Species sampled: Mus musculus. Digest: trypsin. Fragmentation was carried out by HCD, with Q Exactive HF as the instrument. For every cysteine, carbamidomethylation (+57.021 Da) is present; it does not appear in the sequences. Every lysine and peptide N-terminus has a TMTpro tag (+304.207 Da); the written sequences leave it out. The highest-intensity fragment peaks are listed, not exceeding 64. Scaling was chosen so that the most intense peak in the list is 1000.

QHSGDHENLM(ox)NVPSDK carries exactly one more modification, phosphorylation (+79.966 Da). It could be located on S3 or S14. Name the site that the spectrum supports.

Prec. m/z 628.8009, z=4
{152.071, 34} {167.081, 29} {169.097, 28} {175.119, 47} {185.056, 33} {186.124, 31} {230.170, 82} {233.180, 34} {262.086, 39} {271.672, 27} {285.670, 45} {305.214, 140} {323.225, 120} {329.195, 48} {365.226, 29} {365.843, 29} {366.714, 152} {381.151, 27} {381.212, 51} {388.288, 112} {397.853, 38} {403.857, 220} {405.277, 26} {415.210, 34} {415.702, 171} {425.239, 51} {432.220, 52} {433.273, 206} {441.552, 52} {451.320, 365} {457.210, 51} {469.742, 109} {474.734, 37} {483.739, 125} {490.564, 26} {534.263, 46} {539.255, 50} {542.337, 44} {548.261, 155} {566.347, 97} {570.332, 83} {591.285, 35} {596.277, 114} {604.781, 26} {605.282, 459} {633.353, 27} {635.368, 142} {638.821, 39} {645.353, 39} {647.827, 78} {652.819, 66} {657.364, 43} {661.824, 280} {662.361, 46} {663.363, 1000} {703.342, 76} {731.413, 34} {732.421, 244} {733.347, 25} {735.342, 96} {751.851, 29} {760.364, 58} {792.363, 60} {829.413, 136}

Result: site S14, QHSGDHENLM(ox)NVPS(ph)DK. The assignment to S14 agrees with b8+++ at 403.857, b8++ at 605.282 and b9++ at 661.824, while the assignment to S3 does not.

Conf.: 99%
Interpreted peaks:
- 451.320: y1
- 566.347: y2
- 733.347: y3
- 415.702: y4++
- 433.273: b1
- 570.332: b2
- 285.670: b2++
- 657.364: b3
- 829.413: b5
- 415.210: b5++
- 483.739: b6++
- 548.261: b7++
- 365.843: b7+++
- 605.282: b8++
- 403.857: b8+++
- 661.824: b9++
- 441.552: b9+++
- 735.342: b10++
- 490.564: b10+++
- 792.363: b11++
- 635.368: y3-H3PO4
- 732.421: y4-H3PO4
- 366.714: y4-H3PO4++
- 474.734: b6-H2O++
- 539.255: b7-H2O++
- 596.277: b8-H2O++
- 652.819: b9-H2O++
- 405.277: a1
- 542.337: a2
- 262.086: int M(ox)N
- 381.151: int HEN
- 305.214: intact tag